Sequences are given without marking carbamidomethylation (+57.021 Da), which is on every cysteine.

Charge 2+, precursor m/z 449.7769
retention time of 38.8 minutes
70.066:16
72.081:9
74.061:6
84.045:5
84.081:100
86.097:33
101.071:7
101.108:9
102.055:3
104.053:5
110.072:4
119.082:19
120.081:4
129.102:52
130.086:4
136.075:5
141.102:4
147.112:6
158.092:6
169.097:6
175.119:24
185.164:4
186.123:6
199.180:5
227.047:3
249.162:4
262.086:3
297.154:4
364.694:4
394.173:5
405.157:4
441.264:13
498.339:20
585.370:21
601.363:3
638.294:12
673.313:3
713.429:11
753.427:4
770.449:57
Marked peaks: 84.081: K-NH3 immonium, 770.449: y7, 86.097: L/I immonium, 175.119: y1, 585.370: y5, 498.339: y4, 70.066: P immonium, 441.264: prec-NH3^2, 713.429: y6, 101.108: a1, 101.071: Q immonium, 186.123: b2, 158.092: y1-NH3, 169.097: b2-NH3, 84.045: Q-NH3 immonium, 753.427: y7-NH3, 297.154: b3-NH3
Proposed sequence: KGQSPLLR, 0.99
Modified residues: none | Chemical formula: C39H71N13O11 | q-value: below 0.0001 | Protein match: Unconventional myosin-XVIIIa (Myo18a, Q9JMH9) | Protein positions: 909-916 | Species: Mus musculus | Measured neutral mass: 897.539 Da | Stretches of unproven order: P5-L7

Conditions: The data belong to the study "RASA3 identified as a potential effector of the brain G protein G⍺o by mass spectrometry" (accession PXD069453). Species sampled: Mus musculus. Sample details: material: whole brain lysate immunoprecipitate; treatment: anti-Gαo IP, GDP; dose: 100 µM nucleotide; extract: gel plug in-gel tryptic digest. Digestion was done with trypsin. Acquired on Q Exactive Plus with HCD.